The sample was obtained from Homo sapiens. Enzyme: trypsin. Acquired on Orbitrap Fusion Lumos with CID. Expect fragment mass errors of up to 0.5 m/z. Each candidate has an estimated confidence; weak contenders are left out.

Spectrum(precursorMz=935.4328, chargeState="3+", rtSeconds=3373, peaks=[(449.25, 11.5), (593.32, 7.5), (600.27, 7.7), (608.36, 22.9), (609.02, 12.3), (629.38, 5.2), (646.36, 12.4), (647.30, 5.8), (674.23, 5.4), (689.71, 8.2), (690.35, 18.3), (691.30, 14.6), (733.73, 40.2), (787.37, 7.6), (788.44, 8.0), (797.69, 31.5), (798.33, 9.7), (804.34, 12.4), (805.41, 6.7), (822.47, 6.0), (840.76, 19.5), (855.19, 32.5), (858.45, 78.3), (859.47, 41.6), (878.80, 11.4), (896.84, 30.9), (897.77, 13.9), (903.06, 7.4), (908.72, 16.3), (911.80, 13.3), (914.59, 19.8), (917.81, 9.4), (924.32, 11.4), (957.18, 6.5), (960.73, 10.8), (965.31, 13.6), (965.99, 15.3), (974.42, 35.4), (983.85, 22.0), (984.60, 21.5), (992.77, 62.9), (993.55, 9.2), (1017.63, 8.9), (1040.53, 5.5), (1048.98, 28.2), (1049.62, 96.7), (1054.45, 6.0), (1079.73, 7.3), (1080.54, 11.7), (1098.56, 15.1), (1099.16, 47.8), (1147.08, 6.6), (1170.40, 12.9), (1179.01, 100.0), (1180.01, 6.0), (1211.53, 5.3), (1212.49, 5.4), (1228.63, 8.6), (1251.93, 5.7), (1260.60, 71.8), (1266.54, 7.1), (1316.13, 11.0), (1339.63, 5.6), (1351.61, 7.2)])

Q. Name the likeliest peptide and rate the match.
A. NGNYC[Carbamidomethyl]VLQM[Oxidation]DQSYK[TMT6plex]PDENEVR 0.99

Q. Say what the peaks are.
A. 449.25 = b4, 608.36 = y8(2+), 629.38 = y5-17, 646.36 = y5, 647.30 = y5 iso1, 690.35 = b6-18 or y9(2+), 733.73 = y10(2+), 788.44 = y11-18(2+), 797.69 = y11(2+), 804.34 = b7-17, 805.41 = b7-17 iso1, 840.76 = y18(3+), 855.19 = y12(2+), 858.45 = y7, 859.47 = y7 iso1, 878.80 = y19(3+), 974.42 = b14(2+), 992.77 = y14(2+), 1048.98 = y15(2+), 1098.56 = y16(2+), 1179.01 = y17(2+), 1211.53 = b10, 1339.63 = b11

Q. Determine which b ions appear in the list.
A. b4, b10, b11 and b14.

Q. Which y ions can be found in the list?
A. y5, y7, y8, y10, y11, y12, y14, y15, y16, y17, y18 and y19.

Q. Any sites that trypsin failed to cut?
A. Zero missed sites.

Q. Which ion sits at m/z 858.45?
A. The m/z 858.45 peak is y7, meaning the last 7 residues (PDENEVR), charge 1+.